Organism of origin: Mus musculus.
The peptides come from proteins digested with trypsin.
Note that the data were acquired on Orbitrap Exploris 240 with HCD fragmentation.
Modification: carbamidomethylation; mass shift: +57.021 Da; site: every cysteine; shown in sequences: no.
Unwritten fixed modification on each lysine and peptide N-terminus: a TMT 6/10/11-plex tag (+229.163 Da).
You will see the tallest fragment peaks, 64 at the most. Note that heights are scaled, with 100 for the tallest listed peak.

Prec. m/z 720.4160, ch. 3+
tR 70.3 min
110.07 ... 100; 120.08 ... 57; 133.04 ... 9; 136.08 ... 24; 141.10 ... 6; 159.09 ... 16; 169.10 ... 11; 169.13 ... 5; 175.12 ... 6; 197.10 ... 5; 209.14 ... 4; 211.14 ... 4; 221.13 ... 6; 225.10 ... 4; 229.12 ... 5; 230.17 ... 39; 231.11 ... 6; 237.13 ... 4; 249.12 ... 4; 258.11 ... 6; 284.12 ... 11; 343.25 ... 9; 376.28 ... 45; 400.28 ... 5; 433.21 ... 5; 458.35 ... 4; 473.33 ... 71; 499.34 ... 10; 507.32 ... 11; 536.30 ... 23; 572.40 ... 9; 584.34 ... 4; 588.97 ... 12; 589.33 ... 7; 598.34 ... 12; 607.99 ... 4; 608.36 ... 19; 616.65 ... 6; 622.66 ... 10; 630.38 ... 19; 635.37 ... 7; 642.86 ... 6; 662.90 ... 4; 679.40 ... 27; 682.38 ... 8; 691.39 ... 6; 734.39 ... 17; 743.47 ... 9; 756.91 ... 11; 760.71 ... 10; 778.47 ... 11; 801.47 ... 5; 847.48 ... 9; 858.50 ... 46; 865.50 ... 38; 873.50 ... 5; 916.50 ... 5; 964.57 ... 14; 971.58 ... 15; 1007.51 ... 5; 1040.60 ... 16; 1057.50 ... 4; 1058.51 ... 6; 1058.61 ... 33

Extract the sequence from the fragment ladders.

Precursor: m/z 720.4160; charge: 3+; neutral mass: 2158.226 Da.

y series, C-terminal end first, starting from the mass of water plus a proton (19.018):
y1 376.28: +357.26 = K(+229.16)
y2 507.32: +131.04 = M
y3 608.36: +101.04 = T
y4 679.40: +71.04 = A
y5 778.47: +99.07 = V
y6 865.50: +87.03 = S
y7 964.57: +99.07 = V
What remains between the final y ion and the whole peptide (MH+)? 1194.66 = a gap that this step does not resolve

Start at 1.007 (a proton) and follow the b series from the N-terminus:
b1 343.25: +342.24 = L/I with the terminal +229.16
b2 400.28: +57.03 = G
b3 499.34: +99.06 = V
b4 630.38: +131.04 = M
b5 743.47: +113.09 = L/I
b6 858.50: +115.03 = D
b7 971.58: +113.08 = L/I
b8 1058.61: +87.03 = S

Given the precursor mass, the b ion at 1058.61 and the y ion at 964.57 break bonds that are 137.06 apart: H

The matched peptide is LGVMIDLSHVSVATMK, calculated mass 2158.226 Da. The ladders do not distinguish L from I.

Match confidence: 99%
Assignments: 376.28 = y1; 507.32 = y2; 608.36 = y3; 679.40 = y4; 778.47 = y5; 865.50 = y6; 964.57 = y7; 343.25 = b1; 400.28 = b2; 499.34 = b3; 630.38 = b4; 743.47 = b5; 858.50 = b6; 971.58 = b7; 1058.61 = b8; 598.34 = b9^2; 691.39 = b11^2; 642.86 = y10-NH3^2; 756.91 = y12-NH3^2; 1040.60 = b8-H2O; 589.33 = b9-H2O^2; 682.38 = b11-H2O^2; 197.10 = internal-SH-CO; 209.14 = internal-HV-CO; 225.10 = internal-SH; 229.12 = internal-ID; 237.13 = internal-HV; 110.07 = immonium H; 230.17 = whole tag